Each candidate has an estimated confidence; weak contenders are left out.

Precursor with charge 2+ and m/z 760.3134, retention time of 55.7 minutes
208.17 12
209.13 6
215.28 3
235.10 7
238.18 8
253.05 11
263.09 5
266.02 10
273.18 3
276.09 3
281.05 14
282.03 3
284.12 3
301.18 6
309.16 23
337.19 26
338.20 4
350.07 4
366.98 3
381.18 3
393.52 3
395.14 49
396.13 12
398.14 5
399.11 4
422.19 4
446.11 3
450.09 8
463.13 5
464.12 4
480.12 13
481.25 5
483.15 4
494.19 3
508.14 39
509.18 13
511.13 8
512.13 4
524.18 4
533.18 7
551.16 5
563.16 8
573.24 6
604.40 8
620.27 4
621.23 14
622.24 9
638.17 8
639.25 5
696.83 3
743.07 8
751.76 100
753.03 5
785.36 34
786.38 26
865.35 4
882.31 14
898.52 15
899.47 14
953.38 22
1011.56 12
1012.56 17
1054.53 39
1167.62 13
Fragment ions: y(2) at 266.02 | y(3) at 381.18 | b(2) at 263.09 | b(3) at 350.07 | b(5) at 563.16 | b(8) at 953.38 | b(4)-H2O at 446.11 | a(2) at 235.10
Candidate: DFSNVLYNWDC[Carbamidomethyl]S
Confidence in the match: very high, 99%
PTMs: carbamidomethylation on C11 | Formula: C67H90N16O23S | Bonds covered: 6 of 11 | Protein match: Uncharacterized protein YwqG (ywqG, P96719) | Residues: 250-261 | Residues whose order the peaks leave open: D1-F2, N4-V5, L6-N8, C11-S12

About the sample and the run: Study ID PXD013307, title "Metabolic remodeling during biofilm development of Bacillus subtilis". Sample organism: Bacillus subtilis subsp. subtilis NCIB 3610 = ATCC 6051 = DSM 10. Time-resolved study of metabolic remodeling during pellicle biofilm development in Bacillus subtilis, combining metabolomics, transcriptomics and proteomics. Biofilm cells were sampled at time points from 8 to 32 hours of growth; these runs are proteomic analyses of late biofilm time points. Experimental condition: strain: NCIB 3610; material: pellicle biofilm cells; time: 28 h. Cleavage enzyme: trypsin. Fragmented by HCD. Fragments were measured at unit resolution, so match them within 0.5 m/z.